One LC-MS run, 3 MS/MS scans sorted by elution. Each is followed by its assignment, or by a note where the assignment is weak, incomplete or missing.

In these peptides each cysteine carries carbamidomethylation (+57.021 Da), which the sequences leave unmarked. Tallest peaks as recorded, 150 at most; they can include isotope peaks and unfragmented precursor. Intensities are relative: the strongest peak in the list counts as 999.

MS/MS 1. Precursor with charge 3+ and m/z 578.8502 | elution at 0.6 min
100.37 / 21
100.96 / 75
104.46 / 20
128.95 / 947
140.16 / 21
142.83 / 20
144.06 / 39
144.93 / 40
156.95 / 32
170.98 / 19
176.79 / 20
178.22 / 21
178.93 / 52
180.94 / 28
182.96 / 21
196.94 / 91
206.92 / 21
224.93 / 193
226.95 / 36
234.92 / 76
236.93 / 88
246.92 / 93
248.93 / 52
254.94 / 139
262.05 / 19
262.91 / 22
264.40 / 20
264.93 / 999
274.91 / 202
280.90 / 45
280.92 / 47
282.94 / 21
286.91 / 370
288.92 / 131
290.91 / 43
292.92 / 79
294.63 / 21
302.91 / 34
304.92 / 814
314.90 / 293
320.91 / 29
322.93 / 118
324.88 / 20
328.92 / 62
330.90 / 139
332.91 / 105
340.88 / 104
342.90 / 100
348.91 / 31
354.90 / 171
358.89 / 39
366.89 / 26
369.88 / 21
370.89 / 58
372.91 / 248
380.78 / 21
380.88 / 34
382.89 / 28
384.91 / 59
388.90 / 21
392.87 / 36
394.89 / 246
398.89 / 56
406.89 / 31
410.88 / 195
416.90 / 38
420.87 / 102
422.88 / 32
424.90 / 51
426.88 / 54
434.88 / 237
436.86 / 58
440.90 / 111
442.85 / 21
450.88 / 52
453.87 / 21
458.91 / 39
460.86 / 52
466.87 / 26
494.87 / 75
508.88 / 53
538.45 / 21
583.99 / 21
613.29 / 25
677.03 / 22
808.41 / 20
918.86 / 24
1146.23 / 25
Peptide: not identified

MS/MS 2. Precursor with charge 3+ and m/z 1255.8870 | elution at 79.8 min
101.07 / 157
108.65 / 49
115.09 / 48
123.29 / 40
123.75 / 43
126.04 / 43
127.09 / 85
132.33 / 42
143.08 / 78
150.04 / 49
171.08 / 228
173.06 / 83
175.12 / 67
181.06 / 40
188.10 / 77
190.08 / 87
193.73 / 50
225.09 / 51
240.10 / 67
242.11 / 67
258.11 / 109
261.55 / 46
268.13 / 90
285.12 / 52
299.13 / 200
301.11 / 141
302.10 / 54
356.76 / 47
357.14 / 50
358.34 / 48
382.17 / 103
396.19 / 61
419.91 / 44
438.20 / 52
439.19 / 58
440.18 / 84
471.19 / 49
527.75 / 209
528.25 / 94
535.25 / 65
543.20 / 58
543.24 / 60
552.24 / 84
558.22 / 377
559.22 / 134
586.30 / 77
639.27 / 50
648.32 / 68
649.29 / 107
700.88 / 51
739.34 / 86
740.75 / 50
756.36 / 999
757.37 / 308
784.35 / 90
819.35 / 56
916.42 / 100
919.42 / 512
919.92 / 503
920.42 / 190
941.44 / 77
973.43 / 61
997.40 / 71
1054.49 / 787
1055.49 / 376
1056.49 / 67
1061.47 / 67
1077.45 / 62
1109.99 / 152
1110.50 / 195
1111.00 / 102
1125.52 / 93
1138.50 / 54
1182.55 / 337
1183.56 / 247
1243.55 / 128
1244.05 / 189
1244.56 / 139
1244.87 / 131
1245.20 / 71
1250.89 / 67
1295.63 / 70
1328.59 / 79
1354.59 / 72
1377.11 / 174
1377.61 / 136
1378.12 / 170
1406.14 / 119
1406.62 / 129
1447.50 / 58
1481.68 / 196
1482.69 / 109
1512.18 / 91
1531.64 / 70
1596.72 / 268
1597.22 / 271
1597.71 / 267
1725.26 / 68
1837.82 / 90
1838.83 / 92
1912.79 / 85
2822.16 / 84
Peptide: none found

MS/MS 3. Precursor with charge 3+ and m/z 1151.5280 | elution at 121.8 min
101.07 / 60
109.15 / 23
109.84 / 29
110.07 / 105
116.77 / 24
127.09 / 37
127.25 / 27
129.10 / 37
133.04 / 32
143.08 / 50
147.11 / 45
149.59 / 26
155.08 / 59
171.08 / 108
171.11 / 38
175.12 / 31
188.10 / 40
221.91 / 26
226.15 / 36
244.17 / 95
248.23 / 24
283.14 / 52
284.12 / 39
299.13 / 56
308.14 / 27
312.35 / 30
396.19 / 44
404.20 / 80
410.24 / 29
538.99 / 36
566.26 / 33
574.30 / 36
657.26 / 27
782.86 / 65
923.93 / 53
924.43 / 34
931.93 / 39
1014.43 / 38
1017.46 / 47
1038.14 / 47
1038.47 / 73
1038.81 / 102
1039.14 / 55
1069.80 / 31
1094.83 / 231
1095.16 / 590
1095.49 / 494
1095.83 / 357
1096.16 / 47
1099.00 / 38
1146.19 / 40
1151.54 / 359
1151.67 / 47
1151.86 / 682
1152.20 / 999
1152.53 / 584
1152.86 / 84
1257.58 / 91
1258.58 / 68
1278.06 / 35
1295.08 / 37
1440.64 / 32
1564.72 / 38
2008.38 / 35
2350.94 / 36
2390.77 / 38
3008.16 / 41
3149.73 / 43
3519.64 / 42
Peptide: not identified

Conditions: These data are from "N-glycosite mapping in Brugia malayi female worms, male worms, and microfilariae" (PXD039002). Biological source: Brugia malayi. Sample conditions: material: whole worms; time: adult male; treatment: PNGase F deglycosylation in 18O water; extract: total tryptic peptides (no enrichment). Digested with trypsin. The mass spectrometer was Q Exactive.